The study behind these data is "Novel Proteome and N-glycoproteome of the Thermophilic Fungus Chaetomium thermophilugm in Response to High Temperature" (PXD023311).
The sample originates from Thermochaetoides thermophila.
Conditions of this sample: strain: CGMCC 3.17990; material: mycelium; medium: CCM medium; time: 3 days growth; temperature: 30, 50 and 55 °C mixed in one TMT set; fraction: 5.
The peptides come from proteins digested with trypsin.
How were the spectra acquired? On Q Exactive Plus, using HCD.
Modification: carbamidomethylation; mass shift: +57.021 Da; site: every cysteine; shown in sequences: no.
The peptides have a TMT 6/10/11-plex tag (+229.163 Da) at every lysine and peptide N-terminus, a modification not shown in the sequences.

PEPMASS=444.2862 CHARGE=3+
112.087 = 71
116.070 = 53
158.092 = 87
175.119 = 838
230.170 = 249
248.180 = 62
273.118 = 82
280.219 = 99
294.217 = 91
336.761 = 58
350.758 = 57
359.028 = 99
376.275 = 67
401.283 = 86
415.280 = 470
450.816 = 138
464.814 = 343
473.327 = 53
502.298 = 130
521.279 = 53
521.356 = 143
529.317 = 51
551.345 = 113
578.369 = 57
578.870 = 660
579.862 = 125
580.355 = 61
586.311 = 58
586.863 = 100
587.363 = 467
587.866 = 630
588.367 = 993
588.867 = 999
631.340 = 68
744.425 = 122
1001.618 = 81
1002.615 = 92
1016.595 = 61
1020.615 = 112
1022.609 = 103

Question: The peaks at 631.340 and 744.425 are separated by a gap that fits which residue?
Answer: With a residue mass of 113.084, leucine or isoleucine (L/I) matches the gap of 113.085.

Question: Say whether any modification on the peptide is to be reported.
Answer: Negative.

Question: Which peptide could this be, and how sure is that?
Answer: KLEVIDR (0.99)

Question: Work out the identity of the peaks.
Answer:
112.087	immonium R-NH3
158.092	y1-NH3
175.119	y1
230.170	cleaved tag
273.118	y2-NH3
294.217	b1²⁺
350.758	b2²⁺
415.280	b3²⁺
464.814	b4²⁺
502.298	y4
521.356	b5²⁺
578.870	b6²⁺
631.340	y5
744.425	y6

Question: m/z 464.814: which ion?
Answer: What appears at m/z 464.814 is b4²⁺, namely the first 4 residues (KLEV), charge 2+.

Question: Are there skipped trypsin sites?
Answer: 1 missed, following K1.